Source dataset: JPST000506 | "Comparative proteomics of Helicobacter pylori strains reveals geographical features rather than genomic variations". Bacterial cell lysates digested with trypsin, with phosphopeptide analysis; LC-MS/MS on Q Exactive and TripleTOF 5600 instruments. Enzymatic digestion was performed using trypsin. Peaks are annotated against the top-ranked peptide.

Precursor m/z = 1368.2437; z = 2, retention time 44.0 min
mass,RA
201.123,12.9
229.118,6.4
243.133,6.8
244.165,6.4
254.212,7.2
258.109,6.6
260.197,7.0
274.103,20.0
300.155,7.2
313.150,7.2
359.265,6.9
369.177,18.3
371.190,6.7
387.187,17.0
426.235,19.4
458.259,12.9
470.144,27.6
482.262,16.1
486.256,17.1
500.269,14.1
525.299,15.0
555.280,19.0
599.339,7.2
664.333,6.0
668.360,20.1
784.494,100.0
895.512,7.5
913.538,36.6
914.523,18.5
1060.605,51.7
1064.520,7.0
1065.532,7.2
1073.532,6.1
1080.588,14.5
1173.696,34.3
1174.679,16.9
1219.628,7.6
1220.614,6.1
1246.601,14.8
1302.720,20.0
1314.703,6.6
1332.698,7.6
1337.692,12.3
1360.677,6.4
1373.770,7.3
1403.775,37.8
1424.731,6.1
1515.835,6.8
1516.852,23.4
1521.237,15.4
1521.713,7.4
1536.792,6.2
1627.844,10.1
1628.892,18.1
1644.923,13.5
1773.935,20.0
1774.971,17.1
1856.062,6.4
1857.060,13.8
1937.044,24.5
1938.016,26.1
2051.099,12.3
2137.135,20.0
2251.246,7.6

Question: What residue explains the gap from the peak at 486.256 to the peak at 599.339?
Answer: The spacing comes out at 113.083. That corresponds to leucine or isoleucine (L/I), residue mass 113.084.

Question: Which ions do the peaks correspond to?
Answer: 260.197: y2, 359.265: y3, 784.494: y7, 913.538: y8, 1060.605: y9, 1173.696: y10, 1302.720: y11, 1403.775: y12, 1516.852: y13, 1644.923: y14, 1773.935: y15, 1937.044: y16, 2137.135: y18, 486.256: b5, 599.339: b6, 1219.628: b11, 1332.698: b12, 895.512: y8-H2O, 668.360: b7-H2O, 1073.532: b10-H2O, 1314.703: b12-H2O, 458.259: a5, 201.123: internal-IS, 243.133: internal-EI, 258.109: internal-EQ, 274.103: internal-SEG, 300.155: internal-EGI, 313.150: internal-PSQ, 371.190: internal-EQL, 387.187: internal-SEGI, 426.235: internal-PSQL

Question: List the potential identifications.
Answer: VSEGIISLYEQLTEIFEPSQLVLK
Estimated confidence: 0.99
Runners-up: -